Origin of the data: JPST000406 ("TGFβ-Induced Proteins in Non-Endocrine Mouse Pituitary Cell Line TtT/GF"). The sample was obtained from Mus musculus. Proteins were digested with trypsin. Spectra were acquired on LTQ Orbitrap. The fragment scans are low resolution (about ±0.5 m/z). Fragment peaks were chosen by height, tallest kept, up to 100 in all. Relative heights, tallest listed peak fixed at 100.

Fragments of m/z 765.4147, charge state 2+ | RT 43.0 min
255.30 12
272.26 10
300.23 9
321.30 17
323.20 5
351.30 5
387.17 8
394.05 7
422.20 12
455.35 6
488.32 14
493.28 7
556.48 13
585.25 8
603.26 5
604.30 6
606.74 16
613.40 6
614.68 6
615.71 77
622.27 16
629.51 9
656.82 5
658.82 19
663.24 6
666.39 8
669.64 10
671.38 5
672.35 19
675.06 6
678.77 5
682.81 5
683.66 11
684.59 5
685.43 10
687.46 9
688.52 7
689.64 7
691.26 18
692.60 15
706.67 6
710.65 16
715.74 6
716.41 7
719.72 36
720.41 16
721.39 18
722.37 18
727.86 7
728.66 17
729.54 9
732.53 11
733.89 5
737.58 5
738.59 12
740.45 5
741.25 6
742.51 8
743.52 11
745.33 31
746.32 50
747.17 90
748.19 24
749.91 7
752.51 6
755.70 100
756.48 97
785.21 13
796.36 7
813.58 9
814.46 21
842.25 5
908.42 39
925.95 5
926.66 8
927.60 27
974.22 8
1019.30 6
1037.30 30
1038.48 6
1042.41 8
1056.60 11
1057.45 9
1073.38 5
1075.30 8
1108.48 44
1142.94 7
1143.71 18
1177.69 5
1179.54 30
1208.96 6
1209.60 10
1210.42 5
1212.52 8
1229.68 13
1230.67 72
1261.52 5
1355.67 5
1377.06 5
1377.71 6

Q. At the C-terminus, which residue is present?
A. Lysine, symbol K.

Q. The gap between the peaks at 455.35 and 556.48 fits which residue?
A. The residue matching the gap of 101.13 is threonine (T), residue mass 101.05.

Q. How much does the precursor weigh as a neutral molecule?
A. The neutral mass is 1528.815 Da, from (m/z − 1.00728) × 2.

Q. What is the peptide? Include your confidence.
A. WLSSEIEETK[+6.0201]PAK[+6.0201]
Confidence: almost certain

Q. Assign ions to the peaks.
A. 272.26 -> a2; 300.23 -> b2; 321.30 -> y3; 387.17 -> b3; 455.35 -> y4; 556.48 -> y5; 585.25 -> b5-H2O; 603.26 -> b5; 615.71 -> y11^2; 672.35 -> y12^2; 685.43 -> y6; 716.41 -> b6; 814.46 -> y7; 927.60 -> y8; 1056.60 -> y9; 1057.45 -> y9 13C; 1143.71 -> y10; 1209.60 -> b10; 1210.42 -> b10 13C; 1230.67 -> y11; 1377.71 -> b12

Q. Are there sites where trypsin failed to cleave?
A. There are none.

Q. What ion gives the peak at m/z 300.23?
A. The annotation at m/z 300.23 is b2, which stands for the first 2 residues (WL), charge 1+.

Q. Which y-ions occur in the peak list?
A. y3, y4, y5, y6, y7, y8, y9, y10, y11 and y12.

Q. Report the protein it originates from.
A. NADH dehydrogenase [ubiquinone] 1 alpha subcomplex subunit 9, mitochondrial (Ndufa9, Q9DC69), residues 361 to 373.